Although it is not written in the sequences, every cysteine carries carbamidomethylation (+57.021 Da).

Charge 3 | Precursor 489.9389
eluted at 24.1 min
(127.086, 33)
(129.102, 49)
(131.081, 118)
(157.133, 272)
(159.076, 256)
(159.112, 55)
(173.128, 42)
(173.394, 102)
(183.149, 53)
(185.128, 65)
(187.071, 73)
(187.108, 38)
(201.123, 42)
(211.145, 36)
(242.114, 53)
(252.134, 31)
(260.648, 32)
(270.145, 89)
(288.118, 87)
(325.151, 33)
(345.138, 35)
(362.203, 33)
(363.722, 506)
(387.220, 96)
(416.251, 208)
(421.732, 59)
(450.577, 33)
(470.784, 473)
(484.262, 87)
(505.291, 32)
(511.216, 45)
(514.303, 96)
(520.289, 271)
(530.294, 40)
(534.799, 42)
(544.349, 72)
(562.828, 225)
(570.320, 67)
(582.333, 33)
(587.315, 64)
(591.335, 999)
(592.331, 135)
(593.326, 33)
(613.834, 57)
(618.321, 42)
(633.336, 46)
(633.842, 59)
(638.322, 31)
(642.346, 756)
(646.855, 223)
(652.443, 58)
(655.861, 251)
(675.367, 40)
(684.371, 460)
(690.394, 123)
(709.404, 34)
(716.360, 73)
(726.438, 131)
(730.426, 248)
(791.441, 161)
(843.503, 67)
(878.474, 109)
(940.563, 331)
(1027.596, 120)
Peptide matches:
1) AIGSANIDPQGLRR - 90%
Molecular formula: C61H106N22O20
Explained intensity: 24%
Bond coverage: 5 of 13
Protein match: Hydrolase (FEAC_13250, A0A0D8FVL9)
Organism: Ferrimicrobium acidiphilum
Neutral mass: 1466.795 Da
Residues the ladder does not order: A1-I2, N6-D8, P9-R14
Interpreted peaks:
(127.086, 33) = ?
(129.102, 49) = ?
(131.081, 118) = ?
(157.133, 272) = a2
(159.076, 256) = ?
(159.112, 55) = ?
(173.128, 42) = ?
(173.394, 102) = ?
(183.149, 53) = ?
(185.128, 65) = b2
(187.071, 73) = ?
(187.108, 38) = ?
(201.123, 42) = ?
(211.145, 36) = ?
(242.114, 53) = ?
(252.134, 31) = ?
(260.648, 32) = ?
(270.145, 89) = ?
(288.118, 87) = ?
(325.151, 33) = ?
(345.138, 35) = ?
(362.203, 33) = ?
(363.722, 506) = y6 2+
(387.220, 96) = ?
(416.251, 208) = ?
(421.732, 59) = ?
(450.577, 33) = ?
(470.784, 473) = ?
(484.262, 87) = prec-NH3 3+
(505.291, 32) = ?
(511.216, 45) = ?
(514.303, 96) = ?
(520.289, 271) = ?
(530.294, 40) = ?
(534.799, 42) = y9 2+
(544.349, 72) = ?
(562.828, 225) = ?
(570.320, 67) = y10 2+
(582.333, 33) = ?
(587.315, 64) = ?
(591.335, 999) = ?
(592.331, 135) = ?
(593.326, 33) = ?
(613.834, 57) = y11 2+
(618.321, 42) = ?
(633.336, 46) = y12-H2O 2+
(633.842, 59) = y12-H2O 2+ isotope
(638.322, 31) = ?
(642.346, 756) = y12 2+
(646.855, 223) = ?
(652.443, 58) = ?
(655.861, 251) = ?
(675.367, 40) = ?
(684.371, 460) = ?
(690.394, 123) = ?
(709.404, 34) = y6-NH3
(716.360, 73) = ?
(726.438, 131) = y6
(730.426, 248) = ?
(791.441, 161) = ?
(843.503, 67) = ?
(878.474, 109) = ?
(940.563, 331) = ?
(1027.596, 120) = ?

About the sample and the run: The sample was obtained from Ferrimicrobium acidiphilum DSM 19497. Recorded for this sample: run type: fraction series; strain: DSM 19497; material: cells; fraction: basic reverse phase fraction 08. The proteins underwent trypsin digestion. The instrument in this experiment was Orbitrap Fusion; ions were fragmented by HCD.